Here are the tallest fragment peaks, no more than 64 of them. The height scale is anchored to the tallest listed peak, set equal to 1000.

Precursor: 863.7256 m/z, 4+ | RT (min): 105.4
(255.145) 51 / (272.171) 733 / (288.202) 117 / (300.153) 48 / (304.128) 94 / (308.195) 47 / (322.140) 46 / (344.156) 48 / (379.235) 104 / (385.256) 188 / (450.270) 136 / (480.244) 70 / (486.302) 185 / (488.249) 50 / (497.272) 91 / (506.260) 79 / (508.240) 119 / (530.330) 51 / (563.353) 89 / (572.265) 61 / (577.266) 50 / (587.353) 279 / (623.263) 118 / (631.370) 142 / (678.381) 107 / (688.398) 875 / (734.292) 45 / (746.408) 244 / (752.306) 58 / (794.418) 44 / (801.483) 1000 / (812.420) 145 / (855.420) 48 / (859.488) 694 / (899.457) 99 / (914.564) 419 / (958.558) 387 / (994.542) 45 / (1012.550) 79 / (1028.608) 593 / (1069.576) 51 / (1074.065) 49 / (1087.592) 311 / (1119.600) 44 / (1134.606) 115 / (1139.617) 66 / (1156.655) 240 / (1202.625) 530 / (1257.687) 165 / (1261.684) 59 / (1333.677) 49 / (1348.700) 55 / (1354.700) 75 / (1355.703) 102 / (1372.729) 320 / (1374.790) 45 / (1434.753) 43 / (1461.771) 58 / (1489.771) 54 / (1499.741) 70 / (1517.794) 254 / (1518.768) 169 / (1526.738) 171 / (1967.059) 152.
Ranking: {"LASSFLSPISYHTLPPLAAIDTQNLLTTTLPR": 0.90}
PTMs: none | Error: -0.9 ppm | Intensity explained: 54% | From protein: LYC1 C-terminal domain-containing protein (SMACR_03064, A0A8S8ZV68) | Position in protein: 238-269 | Protein's organism: Sordaria macrospora | Neutral mass: 3450.873 Da | Residues whose order the peaks leave open: L1-F5, L6-L14, P15-A19, D21-Q23, P31-R32
Identified fragments: y2 = 272.171, y3 = 385.256, y4 = 486.302, y5 = 587.353, y6 = 688.398, y7 = 801.483, y8 = 914.564, y9 = 1028.608, y12 = 1372.729, b5 = 506.260, b14 = 1517.794, b19 = 1967.059, y2-17 = 255.145, y12-17 = 1355.703, b5-18 = 488.249, b22-18^2+ = 1139.617, internal AID = 300.153, internal SSF-18 = 304.128, internal LPP = 308.195, internal SSF = 322.140, internal TQN = 344.156, internal PPLA = 379.235, internal PPLAA = 450.270, internal PPLAAI = 563.353

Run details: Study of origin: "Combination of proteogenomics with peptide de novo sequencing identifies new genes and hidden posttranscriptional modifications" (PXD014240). The sample is from Sordaria macrospora. Recorded for this sample: strain: R19027 (wild type); genotype: wild type; genome: PRJNA391581; material: mycelium; time: 7 days; medium: BMM liquid medium; method: trypsin digestion, pH 8. The proteins underwent trypsin digestion.